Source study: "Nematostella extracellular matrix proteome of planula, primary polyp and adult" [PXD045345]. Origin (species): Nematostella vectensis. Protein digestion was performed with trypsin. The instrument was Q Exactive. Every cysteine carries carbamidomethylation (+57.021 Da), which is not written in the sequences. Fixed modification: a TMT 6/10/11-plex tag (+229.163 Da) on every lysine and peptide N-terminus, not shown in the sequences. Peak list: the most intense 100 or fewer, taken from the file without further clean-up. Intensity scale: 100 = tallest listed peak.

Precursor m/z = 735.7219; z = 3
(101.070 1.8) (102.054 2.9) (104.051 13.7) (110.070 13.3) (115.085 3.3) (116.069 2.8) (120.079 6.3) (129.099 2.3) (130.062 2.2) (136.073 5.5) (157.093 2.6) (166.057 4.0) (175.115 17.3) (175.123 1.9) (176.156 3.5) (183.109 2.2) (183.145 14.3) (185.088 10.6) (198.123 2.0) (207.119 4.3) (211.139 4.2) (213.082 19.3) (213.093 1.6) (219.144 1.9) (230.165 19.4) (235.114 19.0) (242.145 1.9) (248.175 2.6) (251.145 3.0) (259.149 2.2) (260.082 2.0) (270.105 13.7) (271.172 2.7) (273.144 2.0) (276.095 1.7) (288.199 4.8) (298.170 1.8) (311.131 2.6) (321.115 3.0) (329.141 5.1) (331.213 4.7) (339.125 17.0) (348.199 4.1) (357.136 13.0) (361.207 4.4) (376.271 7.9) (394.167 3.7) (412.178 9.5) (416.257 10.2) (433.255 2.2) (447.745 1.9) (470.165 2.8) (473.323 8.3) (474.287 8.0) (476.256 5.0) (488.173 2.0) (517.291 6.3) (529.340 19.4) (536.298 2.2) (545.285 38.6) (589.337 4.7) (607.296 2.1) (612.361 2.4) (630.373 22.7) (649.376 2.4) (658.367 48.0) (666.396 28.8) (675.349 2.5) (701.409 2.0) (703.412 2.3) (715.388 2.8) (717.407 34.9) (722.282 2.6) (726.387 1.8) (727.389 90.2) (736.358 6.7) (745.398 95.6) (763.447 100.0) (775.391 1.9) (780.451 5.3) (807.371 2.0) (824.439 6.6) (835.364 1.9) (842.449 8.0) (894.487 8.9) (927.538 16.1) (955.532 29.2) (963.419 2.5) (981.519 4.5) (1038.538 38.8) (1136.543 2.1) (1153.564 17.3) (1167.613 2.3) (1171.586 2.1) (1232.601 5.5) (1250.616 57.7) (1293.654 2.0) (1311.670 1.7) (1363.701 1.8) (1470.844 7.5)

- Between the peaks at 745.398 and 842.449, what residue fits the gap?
  A difference of 97.051 is observed; it matches proline (P), residue mass 97.053.

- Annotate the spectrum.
  101.070 imm Q, 102.054 imm E, 104.051 imm M, 110.070 imm H, 157.093 internal SP-CO, 175.115 y1, 183.145 internal PL-CO, 185.088 internal SP, 207.119 internal PH-CO, 211.139 internal PL, 213.082 internal PD, 230.165 tag ion, 235.114 internal PH, 242.145 internal LQ, 251.145 internal HL, 260.082 internal DGS, 270.105 internal PDG, 271.172 y2-NH3, 276.095 internal GSM, 288.199 y2, 298.170 internal LSP, 331.213 a1, 348.199 internal PHL, 357.136 internal PDGS, 416.257 y3, 447.745 y7^2, 476.256 internal PHLQ, 488.173 internal PDGSM, 517.291 a2, 529.340 y4, 545.285 b2, 589.337 internal PHLQI, 630.373 a3, 649.376 y5-NH3, 658.367 b3, 666.396 y5, 717.407 a4, 727.389 b4-H2O, 745.398 b4, 763.447 y6, 824.439 b5-H2O, 842.449 b5, 894.487 y7, 927.538 a6, 955.532 b6, 981.519 y8, 1038.538 y9, 1136.543 y10-NH3, 1153.564 y10, 1167.613 b8, 1232.601 y11-H2O, 1250.616 y11, 1293.654 b10-H2O, 1311.670 b10, 1363.701 y12

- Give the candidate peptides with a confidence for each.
  EWLSPLPDGSMPHLQIR
Posterior probability: 99%
Close rivals: none

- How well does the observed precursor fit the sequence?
  Calculation gives m/z 735.7278, hence an error of -8.0 ppm.

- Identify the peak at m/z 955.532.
  The ion observed at m/z 955.532 is b6. It represents the first 6 residues (EWLSPL), charge 1+.

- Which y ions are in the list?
  y1, y2, y3, y4, y5, y6, y7, y8, y9, y10, y11 and y12.

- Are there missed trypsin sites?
  There are none.